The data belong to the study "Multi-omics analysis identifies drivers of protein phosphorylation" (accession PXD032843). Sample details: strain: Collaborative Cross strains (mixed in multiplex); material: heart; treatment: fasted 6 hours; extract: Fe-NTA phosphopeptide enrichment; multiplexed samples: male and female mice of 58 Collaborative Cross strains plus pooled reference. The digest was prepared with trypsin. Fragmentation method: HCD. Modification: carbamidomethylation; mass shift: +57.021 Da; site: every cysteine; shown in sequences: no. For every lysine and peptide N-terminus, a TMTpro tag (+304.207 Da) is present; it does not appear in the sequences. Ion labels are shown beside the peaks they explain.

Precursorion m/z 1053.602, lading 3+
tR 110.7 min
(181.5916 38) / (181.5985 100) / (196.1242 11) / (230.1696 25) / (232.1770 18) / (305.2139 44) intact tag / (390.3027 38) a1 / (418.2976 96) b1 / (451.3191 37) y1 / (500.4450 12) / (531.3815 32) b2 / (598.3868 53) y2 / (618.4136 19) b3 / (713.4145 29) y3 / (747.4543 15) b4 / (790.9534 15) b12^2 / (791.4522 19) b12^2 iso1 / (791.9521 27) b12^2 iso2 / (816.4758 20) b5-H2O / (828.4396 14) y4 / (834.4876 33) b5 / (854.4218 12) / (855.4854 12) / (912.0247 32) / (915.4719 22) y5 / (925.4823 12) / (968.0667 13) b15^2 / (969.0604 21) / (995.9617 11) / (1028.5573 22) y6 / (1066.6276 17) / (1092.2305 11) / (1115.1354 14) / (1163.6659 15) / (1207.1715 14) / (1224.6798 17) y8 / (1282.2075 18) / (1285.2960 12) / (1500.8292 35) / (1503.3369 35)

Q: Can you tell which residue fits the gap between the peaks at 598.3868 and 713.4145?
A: Gap: 115.0277 | Match: aspartate (D) | Residue mass: 115.0269

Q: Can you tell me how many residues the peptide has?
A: It contains 23 residues.

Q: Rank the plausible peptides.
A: ILSESPPPARLDIQLPVISDDFK, secure

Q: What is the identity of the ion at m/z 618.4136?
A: m/z 618.4136 = b3; the first 3 residues (ILS), charge 1+.

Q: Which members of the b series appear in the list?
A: b1, b2, b3, b4, b5, b12 and b15.